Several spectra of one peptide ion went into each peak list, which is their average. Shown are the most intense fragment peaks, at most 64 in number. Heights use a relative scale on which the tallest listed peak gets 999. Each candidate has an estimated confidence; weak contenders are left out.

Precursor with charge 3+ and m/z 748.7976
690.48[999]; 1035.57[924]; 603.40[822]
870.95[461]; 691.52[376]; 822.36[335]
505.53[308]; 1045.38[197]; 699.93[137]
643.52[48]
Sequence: [TMT6plex]-K[TMT6plex]LPSILVDETSVQK[TMT6plex] - fairly confident, 90%
Modifications: a TMT 6/10/11-plex tag on the N-terminus, a TMT 6/10/11-plex tag on K1 and a TMT 6/10/11-plex tag on K14
Calculated monoisotopic mass: 2243.3709 Da
Backbone bonds with an ion: 4 of 13
Peaks accounted for:
690.48[999] y4; 1035.57[924] y7; 603.40[822] y3
870.95[461] b12++; 691.52[376] y4 13C; 822.36[335] none
505.53[308] none; 1045.38[197] none; 699.93[137] none
643.52[48] none

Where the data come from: Sample organism: Zea mays. Fragmentation: CID. Fragment m/z values are accurate only to about 0.5.